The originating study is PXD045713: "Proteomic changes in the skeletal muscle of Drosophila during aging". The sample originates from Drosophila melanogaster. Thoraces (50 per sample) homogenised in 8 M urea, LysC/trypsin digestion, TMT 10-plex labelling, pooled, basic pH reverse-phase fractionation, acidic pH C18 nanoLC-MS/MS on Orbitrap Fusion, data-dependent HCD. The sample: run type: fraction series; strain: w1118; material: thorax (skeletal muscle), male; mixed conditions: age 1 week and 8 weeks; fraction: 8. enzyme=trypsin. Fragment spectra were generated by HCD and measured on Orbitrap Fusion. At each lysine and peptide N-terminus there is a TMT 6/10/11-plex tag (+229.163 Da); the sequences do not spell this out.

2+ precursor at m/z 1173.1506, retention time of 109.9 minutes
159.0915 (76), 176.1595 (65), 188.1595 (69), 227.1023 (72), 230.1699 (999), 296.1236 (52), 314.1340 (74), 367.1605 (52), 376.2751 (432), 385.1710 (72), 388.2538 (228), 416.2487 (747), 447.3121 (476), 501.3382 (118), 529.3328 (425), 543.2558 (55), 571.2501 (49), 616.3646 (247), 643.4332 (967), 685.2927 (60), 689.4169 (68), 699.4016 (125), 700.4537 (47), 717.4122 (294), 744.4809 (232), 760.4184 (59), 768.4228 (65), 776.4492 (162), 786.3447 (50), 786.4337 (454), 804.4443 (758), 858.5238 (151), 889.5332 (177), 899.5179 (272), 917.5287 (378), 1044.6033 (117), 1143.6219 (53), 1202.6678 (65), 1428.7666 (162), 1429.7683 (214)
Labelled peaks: 376.2751 [y1], 447.3121 [y2], 643.4332 [y4], 744.4809 [y5], 858.5238 [y6], 1044.6033 [y7], 1202.6678 [y9], 1428.7666 [y11], 416.2487 [b1], 529.3328 [b2], 616.3646 [b3], 717.4122 [b4], 804.4443 [b5], 917.5287 [b6], 1143.6219 [b8], 699.4016 [b4-H2O], 786.4337 [b5-H2O], 899.5179 [b6-H2O], 388.2538 [a1], 501.3382 [a2], 689.4169 [a4], 776.4492 [a5], 889.5332 [a6], 227.1023 [int. PE], 296.1236 [int. PES-H2O], 314.1340 [int. PES], 385.1710 [int. PESA], 571.2501 [int. PESAW], 685.2927 [int. PESAWN], 159.0915 [immonium W], 230.1699 [tag ion], 1429.7683 [y11+i]
First choice: WISTSIPESAWNTPVAK, high
Mods: only the fixed ones | Chemical formula: C103[13C]8H171N23[15N]2O30 | Calculated mass: 2344.2833 Da | Mass error: +1.4 ppm | Explained intensity: 95% | Cleavages seen: 13 of 16 | Measured neutral mass: 2344.287 Da | Order not fixed by the main ion series: P7-E8, S9-A10, P14-V15